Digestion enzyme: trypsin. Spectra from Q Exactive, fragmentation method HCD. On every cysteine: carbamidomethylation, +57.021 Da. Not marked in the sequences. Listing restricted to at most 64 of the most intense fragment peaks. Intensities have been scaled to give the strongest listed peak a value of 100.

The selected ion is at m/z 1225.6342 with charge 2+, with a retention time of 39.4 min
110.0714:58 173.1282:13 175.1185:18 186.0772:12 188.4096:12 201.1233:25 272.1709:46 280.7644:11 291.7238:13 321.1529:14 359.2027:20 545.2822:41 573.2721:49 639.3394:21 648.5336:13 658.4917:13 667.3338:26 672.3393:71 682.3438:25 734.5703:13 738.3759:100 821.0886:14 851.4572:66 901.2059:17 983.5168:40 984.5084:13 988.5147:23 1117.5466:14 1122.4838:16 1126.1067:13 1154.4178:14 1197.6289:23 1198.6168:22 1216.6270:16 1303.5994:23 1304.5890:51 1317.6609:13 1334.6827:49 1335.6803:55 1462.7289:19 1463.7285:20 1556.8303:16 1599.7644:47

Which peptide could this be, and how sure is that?
- TVVTEHALHQHTISTLHWSPR (confidence 99%)

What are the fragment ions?
110.0714: immonium H; 173.1282: a2; 175.1185: y1; 201.1233: b2; 272.1709: y2; 359.2027: y3; 545.2822: y4; 639.3394: a6; 667.3338: b6; 682.3438: y5; 738.3759: b7; 851.4572: b8; 983.5168: y8; 988.5147: b9; 1197.6289: y10; 1216.6270: prec-H2O^2; 1317.6609: y11-NH3; 1334.6827: y11; 1335.6803: y11 isotope; 1462.7289: y12; 1463.7285: y12 isotope

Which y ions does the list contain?
y1, y2, y3, y4, y5, y8, y10, y11 and y12.

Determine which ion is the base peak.
m/z 738.3759 represents b7, namely the first 7 residues (TVVTEHA), charge 1+.

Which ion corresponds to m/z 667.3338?
At m/z 667.3338 the ion is b6, which denotes the first 6 residues (TVVTEH), charge 1+.